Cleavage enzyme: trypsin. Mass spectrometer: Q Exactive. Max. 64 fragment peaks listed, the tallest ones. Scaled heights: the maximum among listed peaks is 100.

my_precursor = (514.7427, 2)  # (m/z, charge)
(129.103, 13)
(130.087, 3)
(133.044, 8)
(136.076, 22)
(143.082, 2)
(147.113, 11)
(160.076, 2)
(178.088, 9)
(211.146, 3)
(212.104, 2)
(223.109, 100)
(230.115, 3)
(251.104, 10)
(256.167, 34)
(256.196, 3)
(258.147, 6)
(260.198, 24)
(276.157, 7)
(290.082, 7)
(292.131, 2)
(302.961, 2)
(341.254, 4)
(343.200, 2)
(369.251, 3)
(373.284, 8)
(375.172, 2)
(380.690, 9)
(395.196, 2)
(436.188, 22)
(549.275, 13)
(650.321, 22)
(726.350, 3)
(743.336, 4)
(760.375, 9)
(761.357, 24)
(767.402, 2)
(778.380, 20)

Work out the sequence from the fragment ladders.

The neutral mass of the precursor (m/z 514.7427, 2+) is 1027.471 Da.

y series (read from the C-terminus; start 19.018, water plus a proton):
y1 147.113: +128.095 = K
y2 276.157: +129.044 = E
y3 436.188: +160.031 = C(+57.02)
y4 549.275: +113.087 = L/I
y5 650.321: +101.046 = T
y6 778.380: +128.059 = Q
From: last y ion; to: whole peptide (MH+); difference: 250.10 = perhaps S + Y (order unknown)

The steps fix [gap 250.10]QTLC[Carbamidomethyl]EK, where a mass stands for residues that they leave open. Any L could be I.

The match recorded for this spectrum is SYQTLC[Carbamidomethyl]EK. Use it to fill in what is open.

250.10 Da is SY, whose residues add up to 250.095.
Total: 1027.464 Da calculated, 1027.471 Da from the precursor.

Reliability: 99%
Fragment matches:
129.103	y1-H2O
130.087	y1-NH3
133.044	immonium C(cam)
136.076	immonium Y
147.113	y1
212.104	internal QT-H2O
223.109	a2
230.115	internal QT
251.104	b2
258.147	y2-H2O
276.157	y2
290.082	internal C[Carbamidomethyl]E
292.131	internal YQ
343.200	internal QTL
375.172	internal TLC[Carbamidomethyl]
380.690	y6-H2O^2
436.188	y3
549.275	y4
650.321	y5
760.375	y6-H2O
761.357	y6-NH3
778.380	y6